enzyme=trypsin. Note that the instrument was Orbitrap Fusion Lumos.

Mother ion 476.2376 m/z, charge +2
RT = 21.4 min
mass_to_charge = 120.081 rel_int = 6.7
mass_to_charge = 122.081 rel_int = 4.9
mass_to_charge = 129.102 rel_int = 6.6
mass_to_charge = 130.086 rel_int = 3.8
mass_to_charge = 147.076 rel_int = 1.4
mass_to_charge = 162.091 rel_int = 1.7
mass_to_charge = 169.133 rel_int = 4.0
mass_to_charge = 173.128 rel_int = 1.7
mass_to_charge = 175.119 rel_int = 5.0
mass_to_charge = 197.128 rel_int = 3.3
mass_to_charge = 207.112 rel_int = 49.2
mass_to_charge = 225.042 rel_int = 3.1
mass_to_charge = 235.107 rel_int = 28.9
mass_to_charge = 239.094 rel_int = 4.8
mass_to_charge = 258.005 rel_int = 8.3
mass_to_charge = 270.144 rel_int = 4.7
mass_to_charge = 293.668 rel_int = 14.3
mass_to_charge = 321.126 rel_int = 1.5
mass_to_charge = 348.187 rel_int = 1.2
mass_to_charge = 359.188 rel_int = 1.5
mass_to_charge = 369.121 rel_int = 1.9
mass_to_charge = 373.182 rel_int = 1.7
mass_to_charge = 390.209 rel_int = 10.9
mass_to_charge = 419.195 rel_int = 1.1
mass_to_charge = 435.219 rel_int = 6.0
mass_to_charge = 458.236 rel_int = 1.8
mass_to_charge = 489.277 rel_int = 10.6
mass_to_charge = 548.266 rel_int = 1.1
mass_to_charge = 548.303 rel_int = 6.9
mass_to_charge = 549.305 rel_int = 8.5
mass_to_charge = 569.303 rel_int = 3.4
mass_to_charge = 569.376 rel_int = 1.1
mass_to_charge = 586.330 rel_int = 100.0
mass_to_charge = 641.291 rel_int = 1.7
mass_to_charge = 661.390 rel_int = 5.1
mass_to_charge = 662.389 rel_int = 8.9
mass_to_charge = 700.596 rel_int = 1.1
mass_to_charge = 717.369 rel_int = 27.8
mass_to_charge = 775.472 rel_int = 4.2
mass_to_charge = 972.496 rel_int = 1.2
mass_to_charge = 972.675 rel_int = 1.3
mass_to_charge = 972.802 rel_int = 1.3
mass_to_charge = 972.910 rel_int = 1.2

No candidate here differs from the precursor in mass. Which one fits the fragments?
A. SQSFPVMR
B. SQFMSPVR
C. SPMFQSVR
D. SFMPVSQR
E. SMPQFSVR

It is D, SFMPVSQR. b and y ions that find a matching peak: 1 for A, 1 for B, 2 for C, 8 for D and 1 for E.

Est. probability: 0.99
Annotated peaks:
* 175.119 = y1 +R
* 390.209 = y3 +SQ
* 489.277 = y4 +V
* 586.330 = y5 +P
* 293.668 = y5^2+
* 717.369 = y6 +M
* 359.188 = y6^2+
* 235.107 = b2 +SF
* 373.182 = y3-NH3
* 569.303 = y5-NH3
* 207.112 = a2
* 169.133 = int. PV-CO
* 197.128 = int. PV
* 120.081 = immonium F
Probably mixed in: SSLLLSNSK/2 at m/z 474.77, with y3 348.187, y4 435.219, y5 548.303, y6 661.390